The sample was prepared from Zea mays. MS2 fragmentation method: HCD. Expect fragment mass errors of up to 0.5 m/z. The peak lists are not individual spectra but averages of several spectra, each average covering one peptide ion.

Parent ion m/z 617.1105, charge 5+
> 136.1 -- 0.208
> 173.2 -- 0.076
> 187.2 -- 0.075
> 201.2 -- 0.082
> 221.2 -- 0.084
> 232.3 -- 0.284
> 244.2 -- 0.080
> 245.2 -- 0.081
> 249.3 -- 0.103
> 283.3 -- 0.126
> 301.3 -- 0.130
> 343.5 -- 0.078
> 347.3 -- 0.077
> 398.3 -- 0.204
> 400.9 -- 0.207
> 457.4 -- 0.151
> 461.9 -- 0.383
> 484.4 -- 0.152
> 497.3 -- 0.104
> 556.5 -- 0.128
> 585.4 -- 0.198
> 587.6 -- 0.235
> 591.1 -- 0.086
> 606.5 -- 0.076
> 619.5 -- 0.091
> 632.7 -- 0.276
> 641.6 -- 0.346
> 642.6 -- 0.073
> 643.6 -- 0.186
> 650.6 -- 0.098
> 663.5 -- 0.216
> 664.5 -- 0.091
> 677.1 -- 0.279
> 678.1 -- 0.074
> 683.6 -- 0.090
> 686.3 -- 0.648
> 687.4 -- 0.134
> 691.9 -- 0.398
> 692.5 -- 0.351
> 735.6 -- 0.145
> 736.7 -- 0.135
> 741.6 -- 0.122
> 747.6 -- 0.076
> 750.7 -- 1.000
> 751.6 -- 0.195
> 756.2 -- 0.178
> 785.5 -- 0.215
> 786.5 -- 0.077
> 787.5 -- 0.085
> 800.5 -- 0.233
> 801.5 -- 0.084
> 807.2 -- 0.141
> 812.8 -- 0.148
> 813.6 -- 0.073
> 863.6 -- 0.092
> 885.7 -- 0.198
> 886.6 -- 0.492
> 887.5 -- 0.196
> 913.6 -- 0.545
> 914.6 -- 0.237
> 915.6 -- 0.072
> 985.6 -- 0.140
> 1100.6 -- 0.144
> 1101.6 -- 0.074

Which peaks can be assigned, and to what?
232.3 [y2]; 347.3 [y3]; 484.4 [y4]; 585.4 [y5]; 686.3 [y6]; 785.5 [y7]; 886.6 [y8]; 985.6 [y9]; 1100.6 [y10]; 643.6 [y12^2]; 735.6 [y14^2]; 663.5 [b5]; 800.5 [b6]; 400.9 [b6^2]; 913.6 [b7]; 457.4 [b7^2]; 556.5 [b9^2]; 650.6 [b11^2]; 750.7 [b13^2]; 807.2 [b14^2 or y23^3]; 136.1 [imm. Y]; 664.5 [b5 M+1]; 687.4 [y6 M+1]; 786.5 [y7 M+1]; 801.5 [b6 M+1]; 887.5 [y8 M+1]; 914.6 [b7 M+1]; 1101.6 [y10 M+1]

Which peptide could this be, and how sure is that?
  ERYTIHLPTSTAELSPGQDVTVTTHDGR 0.99

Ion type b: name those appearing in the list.
b5, b6, b7, b9, b11 and b13.

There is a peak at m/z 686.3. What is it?
The peak at m/z 686.3 comes from y6, that is, the last 6 residues (TTHDGR), charge 1+.

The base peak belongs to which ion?
The annotation at m/z 750.7 is b13^2, which stands for the first 13 residues (ERYTIHLPTSTAE), charge 2+.